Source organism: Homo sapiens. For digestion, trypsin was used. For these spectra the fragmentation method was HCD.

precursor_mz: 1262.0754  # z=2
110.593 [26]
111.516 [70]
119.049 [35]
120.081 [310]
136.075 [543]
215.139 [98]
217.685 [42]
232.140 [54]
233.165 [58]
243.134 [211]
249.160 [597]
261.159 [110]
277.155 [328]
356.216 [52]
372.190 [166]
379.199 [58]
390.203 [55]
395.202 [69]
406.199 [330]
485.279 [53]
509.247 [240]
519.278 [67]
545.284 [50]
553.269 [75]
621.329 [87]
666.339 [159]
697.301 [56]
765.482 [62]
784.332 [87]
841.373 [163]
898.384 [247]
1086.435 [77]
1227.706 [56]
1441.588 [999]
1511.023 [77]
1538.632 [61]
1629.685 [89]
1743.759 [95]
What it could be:
* YIELFLNSTPGGGSGMGGSGMGGYGR at M+1 [fairly confident, 90%]
Calculated mass: 2521.1366 Da
Matched intensity: 86%
From protein: Heterogeneous nuclear ribonucleoprotein H3 (HNRNPH3, P31942)
Protein's organism: Homo sapiens
Ions assigned:
120.08	F immonium
136.08	Y immonium
215.14	int. IE-CO
232.14	y2
233.17	int. LF-CO
243.13	int. IE
249.16	a2
261.16	int. LF
277.16	b2
356.22	int. IEL
372.19	int. ELF-H2O
390.20	int. ELF
395.20	y3
406.20	b3
509.25	y5
519.28	b4
666.34	b5
697.30	y7
784.33	y8
841.37	y9
898.38	y10
1086.44	y12
1441.59	y17
1629.69	y19